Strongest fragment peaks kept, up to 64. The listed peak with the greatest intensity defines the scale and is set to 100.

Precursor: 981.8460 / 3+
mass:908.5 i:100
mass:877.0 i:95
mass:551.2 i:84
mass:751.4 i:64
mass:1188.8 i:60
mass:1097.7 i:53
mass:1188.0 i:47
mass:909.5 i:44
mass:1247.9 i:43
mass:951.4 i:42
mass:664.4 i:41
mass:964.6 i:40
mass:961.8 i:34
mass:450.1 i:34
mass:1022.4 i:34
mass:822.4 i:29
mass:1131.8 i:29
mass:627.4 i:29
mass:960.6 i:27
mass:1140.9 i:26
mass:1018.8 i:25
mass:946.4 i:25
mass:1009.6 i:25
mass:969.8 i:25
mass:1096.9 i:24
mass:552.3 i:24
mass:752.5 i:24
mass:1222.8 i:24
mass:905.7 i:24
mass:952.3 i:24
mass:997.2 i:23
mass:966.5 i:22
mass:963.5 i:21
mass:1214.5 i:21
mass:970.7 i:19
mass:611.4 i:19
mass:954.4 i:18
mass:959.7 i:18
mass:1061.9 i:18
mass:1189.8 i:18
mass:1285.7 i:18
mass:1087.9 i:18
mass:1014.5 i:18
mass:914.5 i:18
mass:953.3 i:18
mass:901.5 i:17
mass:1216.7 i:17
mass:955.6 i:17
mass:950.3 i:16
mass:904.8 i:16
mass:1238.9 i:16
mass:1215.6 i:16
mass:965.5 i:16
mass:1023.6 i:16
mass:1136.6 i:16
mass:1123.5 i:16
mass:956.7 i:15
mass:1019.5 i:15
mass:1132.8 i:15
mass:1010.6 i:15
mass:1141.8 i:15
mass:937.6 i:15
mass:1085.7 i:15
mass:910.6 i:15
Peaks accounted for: 450.1 (y(3)) | 551.2 (y(4)) | 664.4 (y(5)) | 751.4 (y(6)) | 822.4 (y(7)) | 951.4 (y(8)) | 1022.4 (y(9)) | 1018.8 (y(20)++) | 908.5 (b(9)) | 961.8 (b(20)++) | 997.2 (b(21)++) | 1061.9 (b(22)++) | 1140.9 (b(24)++) | 1247.9 (b(26)++) | 1131.8 (b(24)-H2O++) | 552.3 (y(4) iso1) | 752.5 (y(6) iso1) | 909.5 (b(9) iso1) | 952.3 (y(8) iso1) | 1023.6 (y(9) iso1)
Rank 1: LALPSANLQPGFTLSGLGALAEASLTC[Carbamidomethyl]DR - fairly confident, 90%
Molecular formula: C128H211N35O42S; Matched intensity: 42%

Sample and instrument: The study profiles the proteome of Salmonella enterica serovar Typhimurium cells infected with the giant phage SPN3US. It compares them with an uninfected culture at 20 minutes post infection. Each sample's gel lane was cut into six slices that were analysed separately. The protease here was trypsin. MS/MS acquired on LTQ Orbitrap Velos. Low-resolution MS/MS; allow 0.5 m/z on fragment masses.